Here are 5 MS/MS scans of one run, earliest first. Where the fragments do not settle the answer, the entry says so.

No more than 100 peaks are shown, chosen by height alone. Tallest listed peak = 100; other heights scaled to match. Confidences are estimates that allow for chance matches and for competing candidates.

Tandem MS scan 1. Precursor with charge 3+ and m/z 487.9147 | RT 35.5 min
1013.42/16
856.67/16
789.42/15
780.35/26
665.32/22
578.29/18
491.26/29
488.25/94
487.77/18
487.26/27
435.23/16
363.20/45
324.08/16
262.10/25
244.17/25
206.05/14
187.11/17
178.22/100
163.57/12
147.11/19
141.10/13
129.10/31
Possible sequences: {"TPQLK(+114.04)DSSQTSR": "90%"}
Peak identities: 363.20 -> y3, 491.26 -> y4, 780.35 -> y7, 665.32 -> y6, 578.29 -> y5

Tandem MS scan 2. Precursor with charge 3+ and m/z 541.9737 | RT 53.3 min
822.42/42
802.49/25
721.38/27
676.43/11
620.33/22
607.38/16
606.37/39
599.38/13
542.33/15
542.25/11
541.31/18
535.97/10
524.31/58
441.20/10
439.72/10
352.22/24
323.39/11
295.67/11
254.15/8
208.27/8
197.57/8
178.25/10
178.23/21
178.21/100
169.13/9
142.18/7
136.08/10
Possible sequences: {"K(+114.04)HLLPVTTADLSSK": "90%"}
Peak identities: 822.42 -> y8, 606.37 -> b4, 721.38 -> y7, 802.49 -> b6, 352.22 -> b5++, 620.33 -> y6, 607.38 -> b4 M+1, 535.97 -> parent-H2O+++

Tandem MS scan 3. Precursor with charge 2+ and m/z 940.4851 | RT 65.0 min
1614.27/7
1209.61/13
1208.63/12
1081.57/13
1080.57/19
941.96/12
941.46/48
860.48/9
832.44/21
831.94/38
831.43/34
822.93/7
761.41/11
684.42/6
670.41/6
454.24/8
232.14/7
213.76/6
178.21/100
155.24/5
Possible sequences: {"AFPNK(+114.04)QGYVLSSIEGR": "90%"}
Peak identities: 831.94 -> y14++ M+1, 831.43 -> y14++, 832.44 -> y14++ M+2, 1080.57 -> y10, 1081.57 -> y10 M+1, 1208.63 -> y11, 761.41 -> y7, 860.48 -> y8, 454.24 -> internal PNK(+114.04), 822.93 -> y14-NH3++, 232.14 -> y2

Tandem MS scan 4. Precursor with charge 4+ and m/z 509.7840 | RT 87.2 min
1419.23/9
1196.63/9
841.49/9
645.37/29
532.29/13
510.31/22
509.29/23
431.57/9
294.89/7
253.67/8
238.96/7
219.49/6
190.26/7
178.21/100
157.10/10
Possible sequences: {"SPLVAAMQHFLPVLK(+114.04)DR": "60%"}
Peak identities: 645.37 -> y4, 532.29 -> y3, 157.10 -> a2, 841.49 -> y6

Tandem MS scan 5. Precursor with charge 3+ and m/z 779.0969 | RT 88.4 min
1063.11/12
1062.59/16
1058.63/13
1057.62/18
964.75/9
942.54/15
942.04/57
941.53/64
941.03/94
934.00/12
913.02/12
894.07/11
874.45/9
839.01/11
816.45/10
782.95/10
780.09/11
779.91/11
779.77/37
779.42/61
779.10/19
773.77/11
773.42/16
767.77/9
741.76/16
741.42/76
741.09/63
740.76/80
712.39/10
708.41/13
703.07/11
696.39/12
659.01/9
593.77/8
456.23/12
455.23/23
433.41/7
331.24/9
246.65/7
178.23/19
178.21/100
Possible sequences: {"DPK(+114.04)GFLQQHILKDLEQLAK": "90%"}
Peak identities: 941.03 -> y16++, 740.76 -> y18+++, 741.42 -> y18+++ M+2, 941.53 -> y16++ M+1, 741.09 -> y18+++ M+1, 942.04 -> y16++ M+2, 455.23 -> b3, 779.10 -> parent+++, 1057.62 -> y9, 741.76 -> y18+++ M+3, 773.42 -> parent-NH3+++, 942.54 -> y16++ M+3, 1058.63 -> y9 M+1, 708.41 -> y17+++, 696.39 -> b11++, 456.23 -> b3 M+1, 816.45 -> y7, 331.24 -> y3

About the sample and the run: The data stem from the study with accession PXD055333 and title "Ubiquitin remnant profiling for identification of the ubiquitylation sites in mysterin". Taxon: Homo sapiens. Conditions of this sample: strain: HEK293T; material: cells; genotype: mysterin wild type overexpression; extract: K-ε-GG ubiquitin remnant peptide enrichment. Digestion was done with trypsin. Instrument = Orbitrap Fusion Lumos; fragmentation = HCD.